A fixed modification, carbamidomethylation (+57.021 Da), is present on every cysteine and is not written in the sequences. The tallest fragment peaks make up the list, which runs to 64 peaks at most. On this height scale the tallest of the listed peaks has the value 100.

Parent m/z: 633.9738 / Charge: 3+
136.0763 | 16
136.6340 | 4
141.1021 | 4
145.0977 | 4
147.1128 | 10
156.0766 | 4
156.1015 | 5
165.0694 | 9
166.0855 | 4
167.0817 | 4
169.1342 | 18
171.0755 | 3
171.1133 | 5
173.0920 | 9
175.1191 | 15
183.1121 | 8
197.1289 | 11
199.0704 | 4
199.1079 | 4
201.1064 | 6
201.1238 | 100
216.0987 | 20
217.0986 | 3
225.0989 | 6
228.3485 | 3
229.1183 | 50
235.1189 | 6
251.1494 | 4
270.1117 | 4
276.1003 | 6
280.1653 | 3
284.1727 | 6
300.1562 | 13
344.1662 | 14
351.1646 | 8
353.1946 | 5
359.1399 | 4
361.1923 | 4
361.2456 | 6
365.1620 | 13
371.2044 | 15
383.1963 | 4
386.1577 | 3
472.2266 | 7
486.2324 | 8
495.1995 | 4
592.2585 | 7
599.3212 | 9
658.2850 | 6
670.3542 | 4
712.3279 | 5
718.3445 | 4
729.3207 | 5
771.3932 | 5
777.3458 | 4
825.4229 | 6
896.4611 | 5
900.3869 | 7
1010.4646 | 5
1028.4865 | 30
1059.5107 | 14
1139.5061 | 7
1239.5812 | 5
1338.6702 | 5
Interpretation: DLATPVM(ox)QPCTALDSHK
Match confidence: 99%
PTMs: oxidation on M7 | Chemical formula: C79H130N22O28S2 | Mass error: +6.8 ppm | Explained intensity: 59% | Bond coverage: 9 of 16 | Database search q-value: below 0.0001 | Protein's organism: Homo sapiens | Stretches of unproven order: D1-L2, T4-Q8, P9-T11
What each peak is:
147.1128	y1
284.1727	y2
371.2044	y3
486.2324	y4
599.3212	y5
670.3542	y6
1028.4865	y9
229.1183	b2
300.1562	b3
353.1946	y3-H2O
1239.5812	y11-CH4SO
383.1963	b4-H2O
201.1238	a2
145.0977	AT-CO internal
169.1342	PV-CO internal
171.1133	TP-CO internal
173.0920	AT internal
197.1289	PV internal
199.1079	TP internal
225.0989	SH internal
276.1003	M(ox)Q internal
344.1662	PVM(ox) internal
359.1399	PCT internal
472.2266	PVM(ox)Q internal
658.2850	PCTALD internal

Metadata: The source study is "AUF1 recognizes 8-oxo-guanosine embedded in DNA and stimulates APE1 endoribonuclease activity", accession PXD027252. The origin of the sample is Homo sapiens. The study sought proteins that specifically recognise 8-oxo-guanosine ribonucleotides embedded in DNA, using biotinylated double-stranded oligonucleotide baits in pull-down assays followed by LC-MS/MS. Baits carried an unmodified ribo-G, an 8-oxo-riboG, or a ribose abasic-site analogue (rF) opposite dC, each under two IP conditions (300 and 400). Digestion: trypsin. For these measurements the instrument was Q Exactive and fragmentation was done by HCD.